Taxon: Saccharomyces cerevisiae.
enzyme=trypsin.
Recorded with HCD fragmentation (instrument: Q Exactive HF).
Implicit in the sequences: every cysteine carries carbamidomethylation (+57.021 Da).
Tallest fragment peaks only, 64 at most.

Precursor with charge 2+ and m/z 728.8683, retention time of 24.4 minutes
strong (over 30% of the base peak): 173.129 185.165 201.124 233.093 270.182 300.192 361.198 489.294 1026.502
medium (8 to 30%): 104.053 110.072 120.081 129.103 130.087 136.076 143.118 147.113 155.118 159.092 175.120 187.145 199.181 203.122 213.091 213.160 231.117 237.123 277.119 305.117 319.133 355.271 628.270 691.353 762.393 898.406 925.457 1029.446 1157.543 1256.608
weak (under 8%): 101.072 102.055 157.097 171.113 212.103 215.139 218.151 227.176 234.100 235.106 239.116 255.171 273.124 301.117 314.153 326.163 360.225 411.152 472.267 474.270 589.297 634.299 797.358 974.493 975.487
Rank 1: SIVMTYASDWRK [99%]
Modifications: none
Formula: C65H101N17O19S
Precursor mass error: +2.8 ppm
Share of listed intensity explained: 56%
Cleavages seen: 8 of 11
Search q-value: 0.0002
Organism: Saccharomyces cerevisiae
Order not fixed by the main ion series: S1-I2, S8-D9, W10-R11
Fragment matches: 173.129 -> a2, 201.124 -> b2, 489.294 -> y3, 185.165 -> internal IV-CO, 1026.502 -> y8, 300.192 -> b3, 129.103 -> y1-H2O, 213.160 -> internal IV, 1157.543 -> y9, 925.457 -> y7, 762.393 -> y6, 136.076 -> imm Y, 147.113 -> y1, 203.122 -> internal VM-CO, 691.353 -> y5, 159.092 -> imm W, 130.087 -> y1-NH3, 1256.608 -> y10, 104.053 -> imm M, 231.117 -> internal VM, 472.267 -> y3-NH3, 235.106 -> internal YA